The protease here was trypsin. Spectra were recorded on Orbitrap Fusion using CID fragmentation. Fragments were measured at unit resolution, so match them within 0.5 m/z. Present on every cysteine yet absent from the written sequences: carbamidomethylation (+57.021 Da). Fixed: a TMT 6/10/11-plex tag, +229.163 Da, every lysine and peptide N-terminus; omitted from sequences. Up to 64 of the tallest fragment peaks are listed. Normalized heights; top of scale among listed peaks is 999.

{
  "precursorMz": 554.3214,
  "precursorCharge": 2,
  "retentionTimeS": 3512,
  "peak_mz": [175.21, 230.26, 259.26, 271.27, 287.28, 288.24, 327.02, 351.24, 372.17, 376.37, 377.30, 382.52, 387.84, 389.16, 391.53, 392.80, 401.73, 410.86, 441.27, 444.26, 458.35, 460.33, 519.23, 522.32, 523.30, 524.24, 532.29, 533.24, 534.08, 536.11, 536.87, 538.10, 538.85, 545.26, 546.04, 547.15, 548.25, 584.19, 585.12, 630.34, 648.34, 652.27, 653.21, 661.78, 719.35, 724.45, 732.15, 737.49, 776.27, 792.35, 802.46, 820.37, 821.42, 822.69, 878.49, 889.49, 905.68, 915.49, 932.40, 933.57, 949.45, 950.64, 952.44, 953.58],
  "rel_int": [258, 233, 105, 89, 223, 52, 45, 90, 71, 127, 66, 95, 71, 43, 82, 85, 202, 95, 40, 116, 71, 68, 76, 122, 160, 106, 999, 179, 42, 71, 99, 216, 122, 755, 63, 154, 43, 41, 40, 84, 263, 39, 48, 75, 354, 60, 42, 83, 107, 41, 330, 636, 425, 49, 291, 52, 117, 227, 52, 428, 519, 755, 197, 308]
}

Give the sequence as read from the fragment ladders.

Charge 2+ and m/z 554.3214 put the neutral mass of the precursor at 1106.628 Da.

The y ladder begins at 19.018 (water plus a proton) and is read from the C-terminus:
y1 175.21: +156.19 = R
y3 389.16: +213.95 = a gap consistent with D + V, or L/I + T
y4 460.33: +71.17 = A
y6 724.45: +264.12 = a gap consistent with T + Y
y7 821.42: +96.97 = P
Beyond the last y ion, up to the whole peptide (MH+): 286.22 = G with the terminal +229.16

b-ion series, N-terminus onward, starting at 1.007 (a proton):
b1 287.28: +286.27 = G with the terminal +229.16
b3 547.15: +259.87 = a gap consistent with E + M, or F + L/I, or L/I + M(+15.99), or P + Y
b4 648.34: +101.19 = T
b5 719.35: +71.01 = A
b6 820.37: +101.02 = T
b7 933.57: +113.20 = L/I
Delta mass, final b ion to full peptide (MH+ minus water): 156.05 = R

b 547.15 plus y 724.45 differs from the neutral mass plus two protons by 162.96 = Y

The assignment is GPYTATIR, and calculation gives its mass as 1106.629 Da. Caveat: nothing in these steps tells L from I.

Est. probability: 99%
Peak labels:
175.21  y1
259.26  a1
287.28  b1
372.17  y3-NH3
389.16  y3
460.33  y4
519.23  a3
545.26  precursor-H2O++
547.15  b3
548.25  b3 iso1
630.34  b4-H2O
648.34  b4
719.35  b5
724.45  y6
792.35  a6
802.46  b6-H2O
820.37  b6
821.42  y7
915.49  b7-H2O
933.57  b7